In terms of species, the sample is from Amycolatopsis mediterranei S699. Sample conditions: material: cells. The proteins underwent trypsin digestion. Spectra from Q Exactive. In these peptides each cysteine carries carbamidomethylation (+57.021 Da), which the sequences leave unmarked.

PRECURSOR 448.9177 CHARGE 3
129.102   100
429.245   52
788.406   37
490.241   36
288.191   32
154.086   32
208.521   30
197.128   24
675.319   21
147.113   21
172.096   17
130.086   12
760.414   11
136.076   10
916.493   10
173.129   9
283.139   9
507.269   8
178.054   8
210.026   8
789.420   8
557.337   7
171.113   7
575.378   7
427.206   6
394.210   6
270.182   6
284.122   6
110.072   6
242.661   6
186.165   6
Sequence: FRADQGLKPGQK (confidence 0.90)
Modifications: none
Elemental formula: C59H97N19O17
Theoretical neutral mass: 1343.7310 Da
Mass error: +0.2 ppm
Bonds covered: 5 of 11
Source protein: Valine--tRNA ligase (valS, A0A9R0UC02)
Protein positions: 740-751
Protein's organism: Amycolatopsis mediterranei
Order not shown by the fragments: F1-D4, Q5-G6, P9-Q11
Fragment matches: 147.113: y1, 429.245: y4, 557.337: y5, 490.241: b4, 675.319: b6, 788.406: b7, 916.493: b8, 129.102: y1-H2O, 130.086: y1-NH3, 283.139: int. PGQ